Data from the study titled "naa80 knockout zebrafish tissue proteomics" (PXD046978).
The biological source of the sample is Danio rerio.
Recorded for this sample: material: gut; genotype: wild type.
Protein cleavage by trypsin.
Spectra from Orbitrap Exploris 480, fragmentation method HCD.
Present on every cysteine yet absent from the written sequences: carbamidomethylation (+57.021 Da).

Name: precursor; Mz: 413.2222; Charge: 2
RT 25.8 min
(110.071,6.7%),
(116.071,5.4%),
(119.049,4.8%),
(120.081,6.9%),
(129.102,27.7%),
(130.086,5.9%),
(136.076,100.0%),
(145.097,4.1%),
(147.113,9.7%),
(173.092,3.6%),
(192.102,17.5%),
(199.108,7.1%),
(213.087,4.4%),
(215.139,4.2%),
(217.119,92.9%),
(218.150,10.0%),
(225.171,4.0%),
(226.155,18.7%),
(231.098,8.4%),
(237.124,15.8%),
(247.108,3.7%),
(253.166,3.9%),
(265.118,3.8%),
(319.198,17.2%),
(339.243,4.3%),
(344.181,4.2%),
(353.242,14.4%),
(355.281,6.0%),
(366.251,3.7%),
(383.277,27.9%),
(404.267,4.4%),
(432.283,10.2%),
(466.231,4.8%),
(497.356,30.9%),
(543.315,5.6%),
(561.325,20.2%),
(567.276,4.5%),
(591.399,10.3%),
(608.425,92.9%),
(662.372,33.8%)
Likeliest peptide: YTEITAK
Probability: 99%
Mods: none | Monoisotopic mass: 824.4280 Da | Share of listed intensity explained: 40% | Bond coverage: 6 of 6 | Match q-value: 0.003 | Precursor neutral mass: 824.430 Da | Residues the ladder does not order: none
Fragment ions: 147.113 [y1]; 218.150 [y2]; 319.198 [y3]; 432.283 [y4]; 561.325 [y5]; 662.372 [y6]; 265.118 [b2]; 129.102 [y1-H2O]; 130.086 [y1-NH3]; 543.315 [y5-H2O]; 247.108 [b2-H2O]; 237.124 [a2]; 344.181 [internal-TEI]; 136.076 [Y immonium]